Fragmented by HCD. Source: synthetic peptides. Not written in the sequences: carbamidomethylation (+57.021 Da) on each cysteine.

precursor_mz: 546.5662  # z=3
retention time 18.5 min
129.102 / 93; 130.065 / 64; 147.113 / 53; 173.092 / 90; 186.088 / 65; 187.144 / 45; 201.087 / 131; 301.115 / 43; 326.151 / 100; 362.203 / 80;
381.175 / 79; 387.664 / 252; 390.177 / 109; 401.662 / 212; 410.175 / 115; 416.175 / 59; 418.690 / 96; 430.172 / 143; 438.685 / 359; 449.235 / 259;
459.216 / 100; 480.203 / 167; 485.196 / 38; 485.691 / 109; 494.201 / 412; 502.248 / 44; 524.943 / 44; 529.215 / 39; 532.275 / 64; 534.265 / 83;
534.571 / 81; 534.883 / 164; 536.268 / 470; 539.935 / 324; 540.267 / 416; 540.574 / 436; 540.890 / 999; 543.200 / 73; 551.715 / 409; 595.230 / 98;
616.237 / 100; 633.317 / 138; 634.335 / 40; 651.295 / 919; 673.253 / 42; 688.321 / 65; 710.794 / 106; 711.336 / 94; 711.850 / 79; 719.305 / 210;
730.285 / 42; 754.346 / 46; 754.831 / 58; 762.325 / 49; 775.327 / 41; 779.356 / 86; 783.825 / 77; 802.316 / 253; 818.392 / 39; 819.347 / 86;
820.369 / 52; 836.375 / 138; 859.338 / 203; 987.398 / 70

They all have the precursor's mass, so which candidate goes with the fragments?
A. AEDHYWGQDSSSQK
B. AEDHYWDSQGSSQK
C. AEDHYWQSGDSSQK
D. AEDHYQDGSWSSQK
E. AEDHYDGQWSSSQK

Answer: A

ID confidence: firm, 99%
Fragment ions:
129.102 → y1-H2O
147.113 → y1
173.092 → a2
186.088 → int(GQ)
201.087 → b2
301.115 → int(GQD)
326.151 → y6++
362.203 → y3
381.175 → y7-H2O++
390.177 → y7++
401.662 → b6++
410.175 → y8-NH3++
418.690 → y8++
430.172 → b7++
449.235 → y4
485.196 → b8-H2O++
485.691 → b8-NH3++
494.201 → b8++
536.268 → y5
540.890 → parent-NH3+++
543.200 → b9-NH3++
551.715 → b9++
595.230 → b10++
616.237 → b5
651.295 → y6
673.253 → b12-H2O++
710.794 → y12-NH3++
719.305 → y12++
762.325 → y7-NH3
779.356 → y7
783.825 → y13++
802.316 → b6
819.347 → y8-NH3
836.375 → y8
859.338 → b7
987.398 → b8